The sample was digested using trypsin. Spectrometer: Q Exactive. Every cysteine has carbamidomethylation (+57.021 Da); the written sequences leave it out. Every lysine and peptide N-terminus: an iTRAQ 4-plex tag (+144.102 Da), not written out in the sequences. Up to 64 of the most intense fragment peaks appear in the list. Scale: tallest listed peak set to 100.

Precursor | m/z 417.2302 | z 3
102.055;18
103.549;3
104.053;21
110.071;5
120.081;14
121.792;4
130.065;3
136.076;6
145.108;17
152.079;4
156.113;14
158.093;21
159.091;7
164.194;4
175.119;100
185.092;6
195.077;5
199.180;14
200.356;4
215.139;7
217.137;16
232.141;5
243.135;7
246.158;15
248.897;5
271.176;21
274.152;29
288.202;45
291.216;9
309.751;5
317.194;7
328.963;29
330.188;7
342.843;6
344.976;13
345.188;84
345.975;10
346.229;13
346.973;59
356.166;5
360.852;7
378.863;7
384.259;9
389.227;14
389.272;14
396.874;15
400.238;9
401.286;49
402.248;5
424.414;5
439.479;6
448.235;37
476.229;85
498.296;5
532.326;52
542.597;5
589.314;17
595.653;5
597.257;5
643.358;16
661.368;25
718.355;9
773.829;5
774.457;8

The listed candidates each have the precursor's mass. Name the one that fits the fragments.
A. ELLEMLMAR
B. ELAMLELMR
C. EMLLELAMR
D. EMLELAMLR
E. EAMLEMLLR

Option E, EAMLEMLLR.

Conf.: confident
Ion assignments:
  175.119 y1
  288.202 y2
  401.286 y3
  532.326 y4
  661.368 y5
  774.457 y6
  274.152 b1
  345.188 b2
  476.229 b3
  589.314 b4
  718.355 b5
  158.093 y1-NH3
  271.176 y2-NH3
  384.259 y3-NH3
  643.358 y5-H2O
  246.158 a1
  317.194 a2
  448.235 a3
  215.139 internal-LE-CO
  243.135 internal-LE
  102.055 E immonium
  104.053 M immonium
  145.108 whole tag